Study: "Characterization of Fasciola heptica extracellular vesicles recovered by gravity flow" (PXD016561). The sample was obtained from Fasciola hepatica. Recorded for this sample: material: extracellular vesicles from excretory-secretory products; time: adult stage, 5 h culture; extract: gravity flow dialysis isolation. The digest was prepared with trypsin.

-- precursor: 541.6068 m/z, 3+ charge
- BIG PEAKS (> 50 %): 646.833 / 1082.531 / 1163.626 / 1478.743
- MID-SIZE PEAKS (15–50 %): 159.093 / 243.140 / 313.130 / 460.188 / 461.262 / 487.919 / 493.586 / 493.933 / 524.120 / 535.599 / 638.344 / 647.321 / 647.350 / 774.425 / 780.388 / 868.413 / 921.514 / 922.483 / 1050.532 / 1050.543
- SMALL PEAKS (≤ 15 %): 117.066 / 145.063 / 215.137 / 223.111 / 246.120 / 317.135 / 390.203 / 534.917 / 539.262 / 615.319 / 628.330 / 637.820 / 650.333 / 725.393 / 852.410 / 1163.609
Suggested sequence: GSWEIEFPKEATTK
Estimated confidence: 90%
Not ruled out: none
PTMs: none
Chemical formula: C74H111N17O24
Error: -0.1 ppm
Share of listed intensity explained: 56%
Bond coverage: 6 of 13
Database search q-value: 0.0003
Annotated peaks: 1478.743 y12 | 1163.626 y10 | 646.833 y11(2+) | 774.425 y7 | 159.093 imm. W | 493.586 y12(3+) | 313.130 b3-H2O | 461.262 y8(2+) | 535.599 precursor-H2O(3+) | 460.188 b4 | 1050.543 y9 | 921.514 y8 | 628.330 PKEATT internal | 117.066 a2 | 145.063 b2 | 390.203 IEF internal